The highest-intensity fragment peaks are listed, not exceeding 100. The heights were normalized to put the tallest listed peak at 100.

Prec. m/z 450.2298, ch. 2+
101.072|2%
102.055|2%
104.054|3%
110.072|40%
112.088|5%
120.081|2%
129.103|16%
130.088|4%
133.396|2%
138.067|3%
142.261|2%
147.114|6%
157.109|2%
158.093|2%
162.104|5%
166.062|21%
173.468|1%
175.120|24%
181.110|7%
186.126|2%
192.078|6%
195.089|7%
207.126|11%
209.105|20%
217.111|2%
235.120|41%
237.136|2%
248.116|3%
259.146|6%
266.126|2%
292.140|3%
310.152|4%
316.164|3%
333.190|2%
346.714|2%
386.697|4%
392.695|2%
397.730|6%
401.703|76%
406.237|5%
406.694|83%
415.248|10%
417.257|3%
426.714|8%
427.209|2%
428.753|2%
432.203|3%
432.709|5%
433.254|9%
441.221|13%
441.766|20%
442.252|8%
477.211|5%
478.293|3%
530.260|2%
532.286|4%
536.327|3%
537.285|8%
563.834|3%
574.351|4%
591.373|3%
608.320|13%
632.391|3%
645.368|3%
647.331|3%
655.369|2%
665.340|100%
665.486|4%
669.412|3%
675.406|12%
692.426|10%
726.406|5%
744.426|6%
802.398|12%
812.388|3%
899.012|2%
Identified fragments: 110.072: immonium H, 112.088: immonium R-NH3, 120.081: immonium F, 157.109: y1-H2O+, 158.093: y1-NH3+, 175.120: y1+, 195.089: internal-HG, 207.126: a2+, 217.111: b2-H2O+, 235.120: b2+, 266.126: internal-HGA, 292.140: b3+, 316.164: y3-NH3+, 333.190: y3+, 392.695: y8-H2O++, 401.703: y8++, 441.221: precursor-H2O++, 537.285: y5+, 608.320: y6+, 647.331: y7-H2O+, 665.340: y7+, 802.398: y8+
Assignment: PHGAGFGTR 0.99
Modifications: none | Elemental formula: C39H58N14O11 | Theoretical neutral mass: 898.4409 Da | Intensity explained: 51% | Cleavages seen: 6 of 8 | From protein: PSP1 C-terminal domain protein (DEACI_0501, A0A8S0XUY7) | Residues: 251-259 | Neutral mass: 898.445 Da

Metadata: The biological material was derived from Acididesulfobacillus acetoxydans. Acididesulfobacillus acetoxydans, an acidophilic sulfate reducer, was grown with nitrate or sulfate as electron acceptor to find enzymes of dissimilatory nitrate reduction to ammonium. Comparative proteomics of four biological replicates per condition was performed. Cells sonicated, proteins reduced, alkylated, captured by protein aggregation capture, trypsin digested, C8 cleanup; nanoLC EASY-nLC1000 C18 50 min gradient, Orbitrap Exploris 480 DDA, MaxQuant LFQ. The sample: strain: DSM 29876; material: cells; medium: anoxic basal medium with glycerol and yeast extract; time: mid-exponential phase; treatment: nitrate as electron acceptor (20 mM nitrate). Peptides were produced with trypsin as the protease. Spectra from Orbitrap Exploris 480, fragmentation method HCD.